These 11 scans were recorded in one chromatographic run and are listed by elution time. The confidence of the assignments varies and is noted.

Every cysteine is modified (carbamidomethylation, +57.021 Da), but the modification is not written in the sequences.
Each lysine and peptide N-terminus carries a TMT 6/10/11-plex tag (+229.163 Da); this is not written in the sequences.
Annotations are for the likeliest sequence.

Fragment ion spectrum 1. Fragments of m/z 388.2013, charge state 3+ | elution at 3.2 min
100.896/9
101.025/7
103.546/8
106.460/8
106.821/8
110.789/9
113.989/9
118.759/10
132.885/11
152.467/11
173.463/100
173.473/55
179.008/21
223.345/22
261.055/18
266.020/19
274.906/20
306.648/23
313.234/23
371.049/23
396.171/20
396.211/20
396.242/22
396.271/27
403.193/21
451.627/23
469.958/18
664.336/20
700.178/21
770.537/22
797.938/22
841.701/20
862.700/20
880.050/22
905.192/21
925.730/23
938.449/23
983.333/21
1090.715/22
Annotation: -
Likeliest peptide: unassigned
Precursor neutral mass: 1161.582 Da

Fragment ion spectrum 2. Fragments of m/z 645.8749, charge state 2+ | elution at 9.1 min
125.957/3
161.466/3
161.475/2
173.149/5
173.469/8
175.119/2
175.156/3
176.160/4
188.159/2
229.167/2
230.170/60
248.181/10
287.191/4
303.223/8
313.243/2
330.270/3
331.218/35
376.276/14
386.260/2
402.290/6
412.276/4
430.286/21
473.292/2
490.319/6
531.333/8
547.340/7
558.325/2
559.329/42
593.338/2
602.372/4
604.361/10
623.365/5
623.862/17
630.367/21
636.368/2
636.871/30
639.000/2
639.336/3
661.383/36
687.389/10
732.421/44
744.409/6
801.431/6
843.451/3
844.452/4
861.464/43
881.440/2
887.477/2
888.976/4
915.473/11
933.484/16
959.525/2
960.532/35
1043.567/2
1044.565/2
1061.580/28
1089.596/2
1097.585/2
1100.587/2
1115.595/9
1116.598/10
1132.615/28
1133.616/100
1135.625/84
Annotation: 376.276 (y1 +K); 490.319 (y3 +GG); 732.421 (y5 +NQ); 861.464 (y6 +E); 430.286 (b2 +LS); 559.329 (b3 +E); 801.431 (b5 +NQ); 915.473 (b7 +GG); 473.292 (y3-NH3); 843.451 (y6-H2O); 412.276 (b2-H2O); 402.290 (a2); 531.333 (a3); 887.477 (a7); 636.871 (p-H2O++); 230.170 (cleaved tag)
Likeliest peptide: LSENQGGK (confidence 0.20); else LSEQNGGK (confidence 0.05)
Precursor neutral mass: 1289.735 Da

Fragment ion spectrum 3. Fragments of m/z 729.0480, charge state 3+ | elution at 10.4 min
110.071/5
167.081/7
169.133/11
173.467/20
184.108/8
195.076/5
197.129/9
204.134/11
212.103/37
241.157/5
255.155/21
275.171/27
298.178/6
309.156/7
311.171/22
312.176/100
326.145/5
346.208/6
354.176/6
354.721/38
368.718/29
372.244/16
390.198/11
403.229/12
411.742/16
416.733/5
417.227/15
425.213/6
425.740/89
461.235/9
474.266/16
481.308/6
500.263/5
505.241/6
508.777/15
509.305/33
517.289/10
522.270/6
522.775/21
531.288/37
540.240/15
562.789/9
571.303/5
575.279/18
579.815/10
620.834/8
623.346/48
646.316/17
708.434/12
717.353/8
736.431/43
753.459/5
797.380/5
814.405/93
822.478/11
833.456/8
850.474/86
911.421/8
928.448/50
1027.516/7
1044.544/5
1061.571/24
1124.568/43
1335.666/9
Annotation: -
Likeliest peptide: unassigned
Precursor neutral mass: 2184.122 Da

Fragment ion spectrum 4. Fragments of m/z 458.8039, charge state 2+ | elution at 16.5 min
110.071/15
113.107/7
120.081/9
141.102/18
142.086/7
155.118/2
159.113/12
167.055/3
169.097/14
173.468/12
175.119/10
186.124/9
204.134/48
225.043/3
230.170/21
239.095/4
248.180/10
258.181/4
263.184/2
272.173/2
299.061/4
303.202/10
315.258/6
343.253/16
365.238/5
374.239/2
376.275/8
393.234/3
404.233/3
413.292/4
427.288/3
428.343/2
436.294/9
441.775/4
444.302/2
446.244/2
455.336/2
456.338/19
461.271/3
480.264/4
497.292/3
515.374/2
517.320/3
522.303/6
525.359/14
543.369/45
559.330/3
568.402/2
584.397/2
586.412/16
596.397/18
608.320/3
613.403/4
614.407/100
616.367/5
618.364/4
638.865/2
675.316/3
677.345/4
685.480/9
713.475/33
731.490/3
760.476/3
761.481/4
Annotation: -
Likeliest peptide: unassigned
Precursor neutral mass: 915.593 Da

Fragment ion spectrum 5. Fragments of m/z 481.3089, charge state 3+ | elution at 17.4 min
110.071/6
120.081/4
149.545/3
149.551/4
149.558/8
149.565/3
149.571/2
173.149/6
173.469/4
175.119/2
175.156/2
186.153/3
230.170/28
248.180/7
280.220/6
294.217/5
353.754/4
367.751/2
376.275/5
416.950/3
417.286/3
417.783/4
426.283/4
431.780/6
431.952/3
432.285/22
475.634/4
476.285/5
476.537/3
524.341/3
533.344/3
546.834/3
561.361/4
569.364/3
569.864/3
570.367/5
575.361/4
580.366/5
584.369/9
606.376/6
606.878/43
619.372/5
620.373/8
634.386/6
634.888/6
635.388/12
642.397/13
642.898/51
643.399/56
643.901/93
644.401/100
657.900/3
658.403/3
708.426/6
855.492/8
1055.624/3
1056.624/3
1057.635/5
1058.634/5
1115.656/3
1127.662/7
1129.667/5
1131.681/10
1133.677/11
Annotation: -
Likeliest peptide: unassigned
Precursor neutral mass: 1440.905 Da

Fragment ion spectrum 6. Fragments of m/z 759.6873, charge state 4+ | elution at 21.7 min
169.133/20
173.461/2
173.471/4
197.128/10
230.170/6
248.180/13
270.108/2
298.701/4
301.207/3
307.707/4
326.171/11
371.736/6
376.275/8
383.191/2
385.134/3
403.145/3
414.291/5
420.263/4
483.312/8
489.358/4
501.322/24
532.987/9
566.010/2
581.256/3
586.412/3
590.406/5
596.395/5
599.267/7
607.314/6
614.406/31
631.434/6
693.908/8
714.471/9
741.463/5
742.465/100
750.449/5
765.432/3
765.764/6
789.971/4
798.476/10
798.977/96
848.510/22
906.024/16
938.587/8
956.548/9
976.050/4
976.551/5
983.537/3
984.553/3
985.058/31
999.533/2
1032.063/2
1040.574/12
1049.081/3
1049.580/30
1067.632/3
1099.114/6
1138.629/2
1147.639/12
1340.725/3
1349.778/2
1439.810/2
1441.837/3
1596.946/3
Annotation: -
Likeliest peptide: not identified
Precursor neutral mass: 3034.720 Da

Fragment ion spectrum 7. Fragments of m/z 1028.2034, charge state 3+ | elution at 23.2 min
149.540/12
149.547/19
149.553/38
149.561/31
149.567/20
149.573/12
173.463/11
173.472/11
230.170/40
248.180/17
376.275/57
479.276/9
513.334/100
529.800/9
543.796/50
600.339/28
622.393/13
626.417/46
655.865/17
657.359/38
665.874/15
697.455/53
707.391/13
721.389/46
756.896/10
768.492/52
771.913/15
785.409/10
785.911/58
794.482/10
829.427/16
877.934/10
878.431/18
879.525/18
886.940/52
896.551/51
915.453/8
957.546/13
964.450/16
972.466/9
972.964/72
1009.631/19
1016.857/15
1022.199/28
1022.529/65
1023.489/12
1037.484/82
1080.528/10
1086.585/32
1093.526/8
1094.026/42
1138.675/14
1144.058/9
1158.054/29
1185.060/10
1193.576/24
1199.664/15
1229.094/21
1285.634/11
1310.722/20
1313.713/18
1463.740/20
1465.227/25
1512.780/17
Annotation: -
Likeliest peptide: unidentified
Precursor neutral mass: 3081.588 Da

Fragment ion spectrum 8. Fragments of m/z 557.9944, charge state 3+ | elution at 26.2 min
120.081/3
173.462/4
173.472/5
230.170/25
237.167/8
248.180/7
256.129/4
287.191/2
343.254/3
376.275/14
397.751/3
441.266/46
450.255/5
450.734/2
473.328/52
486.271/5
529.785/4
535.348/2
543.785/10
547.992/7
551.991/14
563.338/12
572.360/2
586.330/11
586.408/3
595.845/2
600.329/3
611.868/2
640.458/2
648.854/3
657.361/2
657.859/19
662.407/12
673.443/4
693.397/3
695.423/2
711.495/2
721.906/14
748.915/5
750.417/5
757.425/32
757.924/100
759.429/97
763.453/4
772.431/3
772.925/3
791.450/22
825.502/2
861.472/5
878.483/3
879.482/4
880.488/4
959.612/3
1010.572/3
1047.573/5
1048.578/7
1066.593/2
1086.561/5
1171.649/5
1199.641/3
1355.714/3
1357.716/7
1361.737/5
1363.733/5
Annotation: -
Likeliest peptide: no confident match
Precursor neutral mass: 1670.961 Da

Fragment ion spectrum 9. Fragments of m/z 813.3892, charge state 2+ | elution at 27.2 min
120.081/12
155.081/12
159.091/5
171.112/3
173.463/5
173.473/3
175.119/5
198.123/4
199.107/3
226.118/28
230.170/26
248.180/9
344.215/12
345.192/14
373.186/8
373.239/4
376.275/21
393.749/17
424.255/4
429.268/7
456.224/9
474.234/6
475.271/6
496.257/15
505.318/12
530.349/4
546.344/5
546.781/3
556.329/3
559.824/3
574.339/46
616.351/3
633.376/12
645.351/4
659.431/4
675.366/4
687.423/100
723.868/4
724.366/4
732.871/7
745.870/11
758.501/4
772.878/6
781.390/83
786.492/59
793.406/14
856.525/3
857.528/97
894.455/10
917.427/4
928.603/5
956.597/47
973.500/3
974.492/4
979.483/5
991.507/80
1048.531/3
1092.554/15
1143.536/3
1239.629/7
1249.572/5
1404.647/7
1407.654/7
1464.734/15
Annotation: 175.119 (y1 +R); 917.427 (y7); 1249.572 (y10 +NAF); 645.351 (b4-CH4SO); 979.483 (b7-CH4SO); 781.390 (p-CH4SO++); 120.081 (immonium F); 230.170 (cleaved tag)
Likeliest peptide: M(ox)NAFYGNFFNR (confidence 0.35)
Precursor neutral mass: 1624.764 Da

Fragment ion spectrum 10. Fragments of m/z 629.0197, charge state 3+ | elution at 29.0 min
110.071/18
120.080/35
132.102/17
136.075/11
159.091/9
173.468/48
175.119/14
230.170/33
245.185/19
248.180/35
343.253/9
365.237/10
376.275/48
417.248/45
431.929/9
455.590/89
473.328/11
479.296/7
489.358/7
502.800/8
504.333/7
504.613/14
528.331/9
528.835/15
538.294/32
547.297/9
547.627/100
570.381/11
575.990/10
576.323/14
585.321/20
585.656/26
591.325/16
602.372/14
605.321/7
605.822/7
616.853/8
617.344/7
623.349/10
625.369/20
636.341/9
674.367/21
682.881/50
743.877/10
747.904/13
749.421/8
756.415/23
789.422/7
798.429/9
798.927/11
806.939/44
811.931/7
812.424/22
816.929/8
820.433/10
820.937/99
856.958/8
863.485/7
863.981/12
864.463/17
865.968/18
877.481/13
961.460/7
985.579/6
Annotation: 132.102 (y1 +L); 245.185 (y2 +L); 625.369 (b6++); 682.881 (b7++ +D); 756.415 (b8++ +F); 820.937 (b9++ +E); 877.481 (b10++ +L); 502.800 (b4-NH3++); 616.853 (b6-NH3++); 674.367 (b7-NH3++); 747.904 (b8-NH3++); 811.931 (b9-H2O++); 812.424 (b9-NH3++); 365.237 (a1); 623.349 (p-NH3+++); 120.080 (immonium F); 136.075 (immonium Y); 230.170 (cleaved tag)
Likeliest peptide: YRDKLDDFELL (confidence 0.70)
Precursor neutral mass: 1884.037 Da

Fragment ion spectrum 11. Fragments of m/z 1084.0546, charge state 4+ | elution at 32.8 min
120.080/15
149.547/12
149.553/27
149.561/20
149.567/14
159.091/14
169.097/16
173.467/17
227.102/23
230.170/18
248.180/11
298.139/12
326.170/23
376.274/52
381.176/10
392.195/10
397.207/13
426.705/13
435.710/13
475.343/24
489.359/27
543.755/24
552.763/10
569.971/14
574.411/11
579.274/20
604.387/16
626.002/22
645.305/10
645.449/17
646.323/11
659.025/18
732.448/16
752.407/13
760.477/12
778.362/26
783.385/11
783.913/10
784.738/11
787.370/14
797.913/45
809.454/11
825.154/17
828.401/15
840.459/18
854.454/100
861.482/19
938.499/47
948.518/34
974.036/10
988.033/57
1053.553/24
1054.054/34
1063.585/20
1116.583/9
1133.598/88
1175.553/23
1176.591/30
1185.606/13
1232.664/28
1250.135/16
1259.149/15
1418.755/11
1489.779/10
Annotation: -
Likeliest peptide: unidentified
Precursor neutral mass: 4332.189 Da

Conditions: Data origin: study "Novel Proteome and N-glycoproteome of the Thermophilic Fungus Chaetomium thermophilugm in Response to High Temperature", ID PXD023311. Species: Thermochaetoides thermophila. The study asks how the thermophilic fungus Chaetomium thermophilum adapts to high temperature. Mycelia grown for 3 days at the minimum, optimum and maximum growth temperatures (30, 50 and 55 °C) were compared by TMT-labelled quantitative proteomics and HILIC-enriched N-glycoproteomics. The sample: strain: CGMCC 3.17990; material: mycelium; medium: CCM medium; time: 3 days growth; temperature: 30, 50 and 55 °C mixed in one TMT set; fraction: 15. Protease for the digest: trypsin. The peptide ions were fragmented by HCD; the mass spectrometer was Q Exactive Plus.